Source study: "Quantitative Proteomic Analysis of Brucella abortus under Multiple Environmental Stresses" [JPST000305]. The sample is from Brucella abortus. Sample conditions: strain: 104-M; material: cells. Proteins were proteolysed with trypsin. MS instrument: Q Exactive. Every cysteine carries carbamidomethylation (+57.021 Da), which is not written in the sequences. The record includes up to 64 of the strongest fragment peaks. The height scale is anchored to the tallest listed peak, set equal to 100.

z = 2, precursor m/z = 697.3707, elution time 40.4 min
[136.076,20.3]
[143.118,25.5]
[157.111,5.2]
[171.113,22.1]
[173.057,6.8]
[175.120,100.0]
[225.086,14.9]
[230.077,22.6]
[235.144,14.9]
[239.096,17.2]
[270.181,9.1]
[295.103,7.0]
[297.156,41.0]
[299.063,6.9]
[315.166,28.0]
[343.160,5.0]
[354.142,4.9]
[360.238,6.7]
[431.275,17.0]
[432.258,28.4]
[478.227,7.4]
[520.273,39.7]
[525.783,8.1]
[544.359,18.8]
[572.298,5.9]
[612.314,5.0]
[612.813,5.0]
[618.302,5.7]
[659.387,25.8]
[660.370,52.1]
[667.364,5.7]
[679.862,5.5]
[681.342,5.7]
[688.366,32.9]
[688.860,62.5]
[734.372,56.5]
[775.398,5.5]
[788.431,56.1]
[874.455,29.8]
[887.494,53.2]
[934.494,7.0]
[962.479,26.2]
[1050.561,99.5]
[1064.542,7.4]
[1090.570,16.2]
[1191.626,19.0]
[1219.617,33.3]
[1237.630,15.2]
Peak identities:
175.120 → y1 +R
432.258 → y3 +KE
660.370 → y5 +VE
775.398 → y6 +D
874.455 → y7 +V
612.314 → y10^2+ +VLD(+21.98)
171.113 → b2 +AV
270.181 → b3 +V
520.273 → b5 +LD(+21.98)
734.372 → b7 +VD
962.479 → b9 +VE
1090.570 → b10 +K
1219.617 → b11 +E
143.118 → a2
1191.626 → a11
688.366 → p-H2O^2+
688.860 → p-NH3^2+
612.813 → y10^2+ isotope
Top hit: AVVLDVDVEKER plus a sodium ion in place of a proton (+21.982 Da), site not determined (90%)
Protein's organism: Brucella abortus; Neutral mass: 1392.727 Da